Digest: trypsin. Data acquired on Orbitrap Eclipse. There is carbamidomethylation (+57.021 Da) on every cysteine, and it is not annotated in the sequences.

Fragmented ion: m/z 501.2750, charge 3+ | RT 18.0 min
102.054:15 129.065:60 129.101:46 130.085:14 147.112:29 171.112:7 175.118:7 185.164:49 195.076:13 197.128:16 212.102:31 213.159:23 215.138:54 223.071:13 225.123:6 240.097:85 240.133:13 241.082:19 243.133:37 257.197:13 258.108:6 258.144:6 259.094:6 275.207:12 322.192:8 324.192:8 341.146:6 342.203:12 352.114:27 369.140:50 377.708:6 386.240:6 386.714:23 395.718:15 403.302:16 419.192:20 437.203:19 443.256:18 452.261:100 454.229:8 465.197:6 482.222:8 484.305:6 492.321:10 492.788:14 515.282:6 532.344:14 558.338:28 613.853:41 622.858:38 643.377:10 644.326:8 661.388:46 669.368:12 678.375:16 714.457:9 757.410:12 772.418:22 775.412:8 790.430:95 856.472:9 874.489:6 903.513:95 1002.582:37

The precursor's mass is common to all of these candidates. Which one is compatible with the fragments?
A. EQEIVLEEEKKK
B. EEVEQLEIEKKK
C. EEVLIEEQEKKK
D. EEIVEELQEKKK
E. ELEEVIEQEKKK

Answer: A (EQEIVLEEEKKK).

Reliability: 99%
Annotation:
| m/z | ion |
|---|---|
| 452.261 | y7++ |
| 903.513 | y7+ |
| 790.430 | y6+ |
| 240.097 | b2-H2O+ |
| 215.138 | int EI-CO |
| 369.140 | b3-H2O+ |
| 185.164 | int IV-CO |
| 129.101 | y1-H2O+ |
| 661.388 | y5+ |
| 613.853 | y10-H2O++ |
| 622.858 | y10++ |
| 243.133 | int EI |
| 1002.582 | y8+ |
| 147.112 | y1+ |
| 558.338 | y9++ |
| 213.159 | int IV |
| 386.714 | y6-H2O++ |
| 772.418 | y6-H2O+ |
| 241.082 | b2-NH3+ |
| 443.256 | y7-H2O++ |
| 403.302 | y3+ |
| 678.375 | y11-NH3++ |
| 395.718 | y6++ |
| 102.054 | a1+ |
| 130.085 | y1-NH3+ |
| 492.788 | y8-H2O++ |
| 532.344 | y4+ |
| 257.197 | y2-H2O+ |
| 240.133 | int EK-H2O |
| 342.203 | int EIV |
| 275.207 | y2+ |
| 643.377 | y5-H2O+ |
| 322.192 | y5-H2O++ |
| 482.222 | b4-H2O+ |
| 324.192 | int EIV-H2O |
| 515.282 | int EEKK |
| 258.108 | b2+ |
| 259.094 | int EE |
| 225.123 | int EI-H2O |
| 386.240 | int EKK |
| 258.144 | int EK |